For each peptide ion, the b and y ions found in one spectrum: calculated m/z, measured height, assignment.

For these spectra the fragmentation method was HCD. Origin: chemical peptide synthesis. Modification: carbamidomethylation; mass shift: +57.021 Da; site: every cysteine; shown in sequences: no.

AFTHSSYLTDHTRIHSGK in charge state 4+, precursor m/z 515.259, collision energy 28
576.299; 1.000 [y10++]
613.975; 0.823 [y16+++]
632.841; 0.477 [y11++]
662.998; 0.426 [y17+++]
580.292; 0.408 [y15+++]
801.405; 0.305 [y14++]
525.776; 0.299 [y9++]
468.262; 0.294 [y8++]
794.347; 0.225 [b7]
714.373; 0.142 [y12++]
757.889; 0.126 [y13++]
219.113; 0.118 [b2]
631.283; 0.117 [b6]
384.535; 0.096 [y10+++]
422.230; 0.087 [y11+++]
534.606; 0.083 [y14+++]
291.166; 0.081 [y3]
147.113; 0.062 [y1]
907.431; 0.054 [b8]
312.510; 0.050 [y8+++]
637.975; 0.044 [b17+++]
204.134; 0.039 [y2]
399.733; 0.038 [y7++]
544.251; 0.036 [b5]
428.225; 0.032 [y4]
476.585; 0.030 [y12+++]
320.160; 0.028 [b3]
956.458; 0.024 [b17++]
316.145; 0.023 [b6++]
457.219; 0.022 [b4]
869.935; 0.021 [y15++]
397.677; 0.020 [b7++]
504.743; 0.020 [b9++]

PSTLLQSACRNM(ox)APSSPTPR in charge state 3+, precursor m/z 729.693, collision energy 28
838.386; 1.000 [y15++]
894.928; 0.808 [y16++]
774.356; 0.706 [y14++]
741.389; 0.472 [y7]
730.840; 0.407 [y13++]
1001.993; 0.399 [y18++]
399.224; 0.365 [b4]
1045.510; 0.332 [y19++]
286.140; 0.307 [b3]
951.470; 0.295 [y17++]
185.092; 0.257 [b2]
512.308; 0.202 [b5]
723.845; 0.182 [b13++]
695.322; 0.142 [y12++]
688.326; 0.133 [b12++]
640.366; 0.125 [b6]
615.306; 0.104 [y11++]
812.426; 0.084 [y8]
371.198; 0.061 [y7++]
470.272; 0.059 [y4]
644.336; 0.036 [y6]
614.809; 0.034 [b11++]
727.398; 0.032 [b7]
557.304; 0.028 [y5]
557.787; 0.027 [b10++]
272.172; 0.023 [y2]
1446.683; 0.019 [b13]
406.717; 0.018 [y8++]
175.119; 0.014 [y1]

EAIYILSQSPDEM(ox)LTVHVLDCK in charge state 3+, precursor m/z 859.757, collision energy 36
201.087; 1.000 [b2]
314.171; 0.795 [b3]
307.143; 0.784 [y2]
771.382; 0.564 [y6]
535.254; 0.387 [y4]
422.170; 0.307 [y3]
477.234; 0.299 [b4]
971.498; 0.272 [y8]
634.323; 0.238 [y5]
870.450; 0.218 [y7]
786.873; 0.152 [y13++]
1084.582; 0.141 [y9]
147.113; 0.109 [y1]
1572.740; 0.104 [y13]
590.318; 0.052 [b5]
1231.617; 0.049 [y10]
830.389; 0.041 [y14++]
1360.660; 0.037 [y11]
738.347; 0.027 [y12++]